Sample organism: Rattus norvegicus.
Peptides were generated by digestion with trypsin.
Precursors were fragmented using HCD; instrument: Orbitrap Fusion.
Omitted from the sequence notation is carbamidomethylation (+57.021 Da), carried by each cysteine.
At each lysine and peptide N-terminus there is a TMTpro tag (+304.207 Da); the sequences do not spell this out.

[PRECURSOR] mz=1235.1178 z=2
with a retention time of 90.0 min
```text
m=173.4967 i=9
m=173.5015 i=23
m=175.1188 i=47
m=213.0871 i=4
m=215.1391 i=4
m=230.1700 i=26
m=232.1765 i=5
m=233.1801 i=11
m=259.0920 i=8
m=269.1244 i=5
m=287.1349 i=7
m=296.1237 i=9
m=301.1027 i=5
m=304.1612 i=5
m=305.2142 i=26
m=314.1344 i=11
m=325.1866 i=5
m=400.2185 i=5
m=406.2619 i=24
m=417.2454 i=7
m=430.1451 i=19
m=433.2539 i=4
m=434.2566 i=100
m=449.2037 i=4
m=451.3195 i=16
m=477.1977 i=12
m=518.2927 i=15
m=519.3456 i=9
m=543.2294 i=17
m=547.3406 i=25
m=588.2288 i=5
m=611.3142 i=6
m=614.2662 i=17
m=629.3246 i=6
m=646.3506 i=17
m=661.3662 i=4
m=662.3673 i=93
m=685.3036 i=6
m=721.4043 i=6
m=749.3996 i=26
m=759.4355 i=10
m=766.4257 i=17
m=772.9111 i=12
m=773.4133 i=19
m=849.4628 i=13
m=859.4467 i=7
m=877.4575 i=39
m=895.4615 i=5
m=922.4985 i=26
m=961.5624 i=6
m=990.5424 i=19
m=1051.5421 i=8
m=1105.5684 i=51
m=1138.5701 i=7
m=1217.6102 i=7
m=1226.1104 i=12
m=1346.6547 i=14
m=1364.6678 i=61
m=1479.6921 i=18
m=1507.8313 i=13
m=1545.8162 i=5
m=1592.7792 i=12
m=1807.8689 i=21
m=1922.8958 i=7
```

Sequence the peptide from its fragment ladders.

Precursor at m/z 1235.1178 and 2+, hence neutral mass 2468.221 Da.

For the y series, read from the C-terminus and start from water plus a proton (19.018):
y1 175.1188: +156.1010 = R
y2 304.1612: +129.0424 = E
y3 417.2454: +113.0842 = L/I
y4 518.2927: +101.0473 = T
y5 646.3506: +128.0579 = Q
y6 759.4355: +113.0849 = L/I
y7 922.4985: +163.0630 = Y
y8 1051.5421: +129.0436 = E
y9 1138.5701: +87.0280 = S
y11 1364.6678: +226.0977 = a mass that would fit E + P
y12 1479.6921: +115.0243 = D
y13 1592.7792: +113.0871 = L/I
y15 1807.8689: +215.0897 = a mass that would fit N + T, or Q + S
y16 1922.8958: +115.0269 = D
The last y ion falls 546.33 short of MH+, which corresponds to a mass that would fit E + L/I, after taking off the terminal +304.21

b series | from N-terminus | start H+ (1.007):
b1 434.2566: +433.2493 = E with the terminal +304.21
b2 547.3406: +113.0840 = L/I
b3 662.3673: +115.0267 = D
b4 749.3996: +87.0323 = S
b5 877.4575: +128.0579 = Q
b6 990.5424: +113.0849 = L/I
b7 1105.5684: +115.0260 = D

The steps fix ELDSQLD<226.0977>SEYLQTLER, where a mass stands for residues that they leave open. Mass does not tell L from I, so L stands for either.

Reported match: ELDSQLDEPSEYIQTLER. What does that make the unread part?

Gap 226.0977 -> EP (226.095)
Peptide mass: 2468.224 Da (calculated).

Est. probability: 99%
Identified fragments: 434.2566 (b1) | 662.3673 (b3) | 1364.6678 (y11) | 1105.5684 (b7) | 175.1188 (y1) | 877.4575 (b5) | 305.2142 (cleaved tag) | 749.3996 (b4) | 922.4985 (y7) | 547.3406 (b2) | 406.2619 (a1) | 1807.8689 (y15) | 990.5424 (b6) | 1479.6921 (y12) | 646.3506 (y5) | 518.2927 (y4) | 1346.6547 (y11-H2O) | 849.4628 (a5) | 1226.1104 (parent-H2O^2) | 477.1977 (PSEY internal) | 1592.7792 (y13) | 314.1344 (EPS internal) | 759.4355 (y6) | 296.1237 (EPS-H2O internal) | 519.3456 (a2) | 1051.5421 (y8) | 1138.5701 (y9) | 1217.6102 (y10-H2O) | 287.1349 (y2-NH3) | 1922.8958 (y16) | 859.4467 (b5-H2O) | 417.2454 (y3) | 629.3246 (y5-NH3) | 721.4043 (a4) | 304.1612 (y2) | 400.2185 (y3-NH3) | 215.1391 (TL internal)